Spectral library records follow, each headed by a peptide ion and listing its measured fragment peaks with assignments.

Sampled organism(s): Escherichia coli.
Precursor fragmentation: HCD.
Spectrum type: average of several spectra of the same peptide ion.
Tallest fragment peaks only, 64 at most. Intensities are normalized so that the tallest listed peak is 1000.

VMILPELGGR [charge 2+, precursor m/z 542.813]
155.1181:236
157.1338:61
159.0917:35
169.1338:31
171.1131:39 int LG
171.1493:78
173.1288:112
175.1193:81 y1+
183.1131:49
185.1286:37
185.1651:94
197.1287:30
199.1446:51
199.1808:154 int IL-CO
200.1392:74
201.1236:64
203.0669:39
203.1215:441 a2+
213.1602:57
215.1392:45 int EL-CO
217.1361:79 int MI-CO
227.1028:52 int PE
227.1757:79 int IL
228.1346:108 int LGG
230.1303:52
231.1161:712 b2+
233.1649:34
234.1452:106
235.1199:77
243.1342:39 int EL
244.1661:50
245.1320:62 int MI
248.1396:55
249.1235:33
258.1238:40
283.1443:49
299.1788:48
314.6747:169 y6++
327.2027:34
344.2004:287 b3+
347.2292:40
371.2143:42 y7++
387.7177:44
397.7179:32
402.2466:107 y4+
418.2674:39
530.3077:43
531.2921:45 y5+
532.7933:106
565.3355:66
628.3423:1000 y6+
647.3161:36
662.3292:135
677.3758:48
694.3779:99
718.3556:46
741.4262:329 y7+
755.5066:40
774.4267:61
794.4280:81
807.4605:52
854.5106:372 y8+
871.5246:49
985.5469:46 y9+
ID confidence: 99%

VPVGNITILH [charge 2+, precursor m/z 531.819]
120.0811:275
124.1123:54
125.0714:77
129.1025:156
130.0864:77
136.0757:250
141.1385:61
142.1226:61
147.1127:62
156.0769:493 y1+
158.0927:70
167.0814:114
169.1335:482 a2+
175.1188:247
187.1444:84
197.1286:287 b2+
201.1233:44
216.0976:64
219.0795:47
229.1547:1000
237.1237:46
238.1556:172
247.0752:89
251.1500:79 y2-H2O+
254.1496:55 int PVG
261.1564:49
263.1020:61
267.1083:60
269.1071:51
269.1602:228 y2+
272.1693:59
299.1383:51
310.1508:72
368.1924:149 int PVGN
380.1939:45
382.2456:44 y3+
398.1493:44
413.7466:106
458.3078:121
464.2487:48
466.2382:49
481.2784:111 int PVGNI
482.2848:166 y9++
483.2967:75 y4+
507.2318:51
525.2427:81
527.8038:62
594.2696:87
609.3392:98
610.3348:79
620.3133:83
622.2662:259
624.7621:43
638.3269:231
670.3865:62
690.8684:152
701.3943:63
702.3981:119
741.3947:127
767.4429:231 y7+
815.4829:69
834.4459:61
866.5175:81 y8+
930.5052:58
ID confidence: 99%